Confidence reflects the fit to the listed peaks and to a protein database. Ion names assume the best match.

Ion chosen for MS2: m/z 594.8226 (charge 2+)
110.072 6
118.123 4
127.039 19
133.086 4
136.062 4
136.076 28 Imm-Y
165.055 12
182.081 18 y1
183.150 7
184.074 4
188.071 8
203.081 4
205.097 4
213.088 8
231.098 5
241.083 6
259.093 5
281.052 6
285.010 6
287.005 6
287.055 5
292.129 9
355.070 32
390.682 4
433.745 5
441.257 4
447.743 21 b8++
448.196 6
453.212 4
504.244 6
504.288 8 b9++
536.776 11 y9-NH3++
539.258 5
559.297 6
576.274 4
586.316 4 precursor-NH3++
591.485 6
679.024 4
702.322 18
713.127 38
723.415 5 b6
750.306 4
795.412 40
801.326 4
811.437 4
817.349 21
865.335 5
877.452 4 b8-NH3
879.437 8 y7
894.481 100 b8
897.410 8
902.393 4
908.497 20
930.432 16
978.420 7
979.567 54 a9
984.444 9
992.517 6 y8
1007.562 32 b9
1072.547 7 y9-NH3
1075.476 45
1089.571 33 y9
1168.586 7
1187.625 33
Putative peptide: VPIREQGNIY
Posterior probability: 0.99
Modified residues: none | Molecular formula: C53H85N15O16 | Precursor error: +0.7 ppm | Share of listed intensity explained: 41% | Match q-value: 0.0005 | From protein: Caveolin-1 (CAV1, Q03135) | Residues: 16-25 | Species: Homo sapiens | Observed mass: 1187.631 Da | Order not fixed by the main ion series: R4-Q6, G7-N8
Looks chimeric with: EELDYRNSY [z=2] - b2 259.093, y4 539.258, y5 702.322, y6 817.349, y7 930.432

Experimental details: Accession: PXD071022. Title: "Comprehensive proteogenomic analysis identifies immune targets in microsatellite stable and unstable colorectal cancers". The sample was prepared from Homo sapiens. The peptides went into the measurement without being digested by a protease. Spectra from Orbitrap Ascend.